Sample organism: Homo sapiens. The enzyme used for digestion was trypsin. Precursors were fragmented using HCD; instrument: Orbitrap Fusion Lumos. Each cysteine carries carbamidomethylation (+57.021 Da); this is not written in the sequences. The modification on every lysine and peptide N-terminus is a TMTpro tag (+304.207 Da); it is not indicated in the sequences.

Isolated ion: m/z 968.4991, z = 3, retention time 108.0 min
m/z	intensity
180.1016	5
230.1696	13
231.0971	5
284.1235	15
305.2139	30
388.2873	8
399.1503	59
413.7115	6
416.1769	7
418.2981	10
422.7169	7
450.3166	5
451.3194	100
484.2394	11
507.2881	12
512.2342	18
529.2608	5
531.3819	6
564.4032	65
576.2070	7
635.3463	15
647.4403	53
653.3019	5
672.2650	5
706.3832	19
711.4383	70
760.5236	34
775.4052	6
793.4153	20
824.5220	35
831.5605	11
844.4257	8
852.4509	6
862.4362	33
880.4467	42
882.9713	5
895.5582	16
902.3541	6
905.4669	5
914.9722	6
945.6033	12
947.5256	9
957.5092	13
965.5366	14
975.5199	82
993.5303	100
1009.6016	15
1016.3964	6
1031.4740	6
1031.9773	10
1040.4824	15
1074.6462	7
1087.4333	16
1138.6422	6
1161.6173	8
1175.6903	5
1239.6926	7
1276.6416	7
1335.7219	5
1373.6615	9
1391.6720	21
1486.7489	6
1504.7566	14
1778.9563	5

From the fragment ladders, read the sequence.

The precursor appears at m/z 968.4991 with charge 3+; its neutral mass is 2902.475 Da.

y ions read from the C-terminal end; the starting point is water plus a proton (19.018):
y1 451.3194: +432.3016 = K(+304.21)
y2 564.4032: +113.0838 = L/I
y3 711.4383: +147.0351 = M(+15.99)
y4 824.5220: +113.0837 = L/I
y5 895.5582: +71.0362 = A
y6 1009.6016: +114.0434 = N
y7 1138.6422: +129.0406 = E
y8 1239.6926: +101.0504 = T
Delta (MH+ - last y): 1663.79 = a gap of unknown composition

b series, N-terminal end first, starting from the mass of a proton (1.007):
b ion 507.2881: +506.2808 = possibly A + M, or D + S, after taking off the terminal +304.21
b ion 635.3463: +128.0582 = Q
b ion 706.3832: +71.0369 = A
b ion 793.4153: +87.0321 = S
b ion 880.4467: +87.0314 = S
b ion 993.5303: +113.0836 = L/I
b ion 1161.6173: +168.0870 = possibly A + P
b ion 1276.6416: +115.0243 = D
b ion 1391.6720: +115.0304 = D
b ion 1504.7566: +113.0846 = L/I

b 1504.7566 plus y 1239.6926 differs from the neutral mass plus two protons by 160.04 = C(+57.02)

The steps fix (506.2808 Da)QASSL(168.0870 Da)DDLCTENALM[+15.9949]LK, where a mass stands for residues that they leave open. L = Leu or Ile.

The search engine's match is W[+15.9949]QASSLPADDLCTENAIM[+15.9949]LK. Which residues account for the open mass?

The gap of 506.2808 is [+304.2071]-W[+15.9949], calculated 506.281.
The gap of 168.0870 is PA, calculated 168.090.
Calculated mass 2902.470 Da; observed 2902.475 Da.

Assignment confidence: 90%
Fragment annotation:
231.10,internal-TE
284.12,internal-PAD
305.21,cleaved tag
399.15,internal-PADD
416.18,internal-TENA
451.32,y1
507.29,b1
512.23,internal-PADDL
564.40,y2
635.35,b2
647.44,y3-CH4SO
672.27,internal-PADDLC
706.38,b3
711.44,y3
760.52,y4-CH4SO
775.41,b4-H2O
793.42,b4
824.52,y4
831.56,y5-CH4SO
852.45,a5
862.44,b5-H2O
880.45,b5
895.56,y5
945.60,y6-CH4SO
965.54,a6
975.52,b6-H2O
993.53,b6
1009.60,y6
1074.65,y7-CH4SO
1138.64,y7
1161.62,b8
1175.69,y8-CH4SO
1239.69,y8
1276.64,b9
1335.72,y9-CH4SO
1373.66,b10-H2O
1391.67,b10
1486.75,b11-H2O
1504.76,b11